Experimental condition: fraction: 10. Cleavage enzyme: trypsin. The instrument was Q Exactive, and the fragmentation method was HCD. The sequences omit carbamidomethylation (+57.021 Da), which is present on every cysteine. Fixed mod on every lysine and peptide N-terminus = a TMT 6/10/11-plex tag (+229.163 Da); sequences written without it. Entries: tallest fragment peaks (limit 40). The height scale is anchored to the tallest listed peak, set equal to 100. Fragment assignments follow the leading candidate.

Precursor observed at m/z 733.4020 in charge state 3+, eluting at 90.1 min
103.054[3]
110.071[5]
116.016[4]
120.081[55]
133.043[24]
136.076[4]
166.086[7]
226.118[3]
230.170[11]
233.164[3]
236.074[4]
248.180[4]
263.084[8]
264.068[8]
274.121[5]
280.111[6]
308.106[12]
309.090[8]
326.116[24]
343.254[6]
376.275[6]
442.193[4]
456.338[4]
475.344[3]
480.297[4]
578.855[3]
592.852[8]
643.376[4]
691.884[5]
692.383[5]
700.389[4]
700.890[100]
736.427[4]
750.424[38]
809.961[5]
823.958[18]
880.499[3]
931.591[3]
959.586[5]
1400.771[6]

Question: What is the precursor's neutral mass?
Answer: Subtract 1.00728 from the m/z and multiply the result by 3: 2197.184 Da.

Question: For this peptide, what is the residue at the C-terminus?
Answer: Phenylalanine, i.e. F.

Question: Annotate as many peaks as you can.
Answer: y1 +F at 166.09; y2 +C at 326.12; b1 +L at 343.25; b6 at 959.59; b6^2 at 480.30; b8^2 +PQ at 592.85; b9^2 +T at 643.38; b10 +D at 1400.77; b10^2 at 700.89; b11^2 +V at 750.42; b12^2 +F at 823.96; b13^2 +L at 880.50; y2-H2O at 308.11; b10-H2O^2 at 691.88; b10-NH3^2 at 692.38; a6 at 931.59; PQ internal at 226.12; IC internal at 274.12; PQTD internal at 442.19; imm F at 120.08; imm C(cam) at 133.04; imm Y at 136.08; cleaved tag at 230.17

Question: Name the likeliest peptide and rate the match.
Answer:
* LRPLSYPQTDVFLICF: confident, 99%

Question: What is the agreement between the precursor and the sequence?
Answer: m/z (calc) = 733.4009; error = +1.5 ppm.